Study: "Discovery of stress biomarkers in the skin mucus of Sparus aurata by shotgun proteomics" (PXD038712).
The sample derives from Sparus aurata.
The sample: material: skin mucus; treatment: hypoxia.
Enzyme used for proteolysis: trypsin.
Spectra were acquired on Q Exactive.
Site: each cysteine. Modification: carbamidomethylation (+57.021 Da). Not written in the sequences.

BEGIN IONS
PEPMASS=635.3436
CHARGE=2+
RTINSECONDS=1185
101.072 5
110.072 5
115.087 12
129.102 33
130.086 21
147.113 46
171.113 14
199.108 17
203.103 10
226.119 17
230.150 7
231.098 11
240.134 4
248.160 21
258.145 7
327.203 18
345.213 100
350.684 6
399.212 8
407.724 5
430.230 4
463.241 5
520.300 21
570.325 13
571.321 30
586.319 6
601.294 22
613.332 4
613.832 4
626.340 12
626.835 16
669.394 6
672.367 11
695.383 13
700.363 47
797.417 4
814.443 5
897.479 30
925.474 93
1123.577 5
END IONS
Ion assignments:
147.113 y1
248.160 y2
345.213 y3
570.325 y5
669.394 y6
520.300 y9²⁺
231.098 b2
601.294 b5
700.363 b6
350.684 b6²⁺
797.417 b7
399.212 b7²⁺
925.474 b8
463.241 b8²⁺
1123.577 b10
129.102 y1-H2O
130.086 y1-NH3
230.150 y2-H2O
327.203 y3-H2O
203.103 a2
672.367 a6
897.479 a8
626.340 precursor-H2O²⁺
626.835 precursor-NH3²⁺
171.113 int. PT-CO
199.108 int. PT
226.119 int. PQ
101.072 immonium Q
Candidate sequences:
1. TEVRDVPQPTK (0.99)
Formula: C54H92N16O19
Monoisotopic mass: 1268.6725 Da
Share of listed intensity explained: 86%
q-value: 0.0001
Source protein: POF1B helix-loop-helix domain-containing protein (pof1b, A0A671VMM5)
Position in protein: 39-49